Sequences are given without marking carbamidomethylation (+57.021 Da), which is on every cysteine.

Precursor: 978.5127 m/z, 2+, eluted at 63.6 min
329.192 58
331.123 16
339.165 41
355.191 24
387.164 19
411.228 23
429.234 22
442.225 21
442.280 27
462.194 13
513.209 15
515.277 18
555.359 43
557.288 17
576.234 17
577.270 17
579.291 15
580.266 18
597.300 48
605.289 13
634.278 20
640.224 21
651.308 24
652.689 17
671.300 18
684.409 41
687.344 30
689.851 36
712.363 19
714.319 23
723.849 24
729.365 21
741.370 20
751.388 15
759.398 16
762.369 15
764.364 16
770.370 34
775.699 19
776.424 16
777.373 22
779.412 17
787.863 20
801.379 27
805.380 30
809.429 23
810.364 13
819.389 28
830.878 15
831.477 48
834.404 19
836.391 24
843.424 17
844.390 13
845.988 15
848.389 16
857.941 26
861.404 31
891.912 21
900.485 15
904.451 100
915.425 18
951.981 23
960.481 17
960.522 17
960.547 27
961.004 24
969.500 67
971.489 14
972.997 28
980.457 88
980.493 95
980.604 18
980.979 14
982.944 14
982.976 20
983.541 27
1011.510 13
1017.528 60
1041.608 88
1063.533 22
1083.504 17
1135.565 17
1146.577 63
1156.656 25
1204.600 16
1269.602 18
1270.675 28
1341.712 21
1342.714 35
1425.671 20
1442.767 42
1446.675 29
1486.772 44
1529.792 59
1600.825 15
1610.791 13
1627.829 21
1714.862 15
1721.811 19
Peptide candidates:
  QINASTADNPLFEILGPR: 98%
Modifications: none
Molecular formula: C86H138N24O28
Theoretical neutral mass: 1955.0112 Da
Error: -0.2 ppm
Matched intensity: 29%
Backbone bonds with an ion: 13 of 17
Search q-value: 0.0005
Residues whose order the peaks leave open: Q1-I2, P10-L11, G16-R18
Peaks accounted for:
329.192: y3+
339.165: b3-NH3+
442.280: y4+
555.359: y5+
597.300: b6-H2O+
684.409: y6+
801.379: b8+
831.477: y7+
857.941: y16++
915.425: b9+
969.500: prec-H2O++
1041.608: y9+
1270.675: y11+
1341.712: y12+
1342.714: y12+ M+1
1442.767: y13+
1529.792: y14+
1600.825: y15+
1610.791: b15-NH3+
1627.829: b15+
1714.862: y16+

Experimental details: Taxonomy: Arabidopsis thaliana. Sample details: extract: IgG bead affinity purification, in-gel tryptic digest. The digest was prepared with trypsin. Acquired on maXis.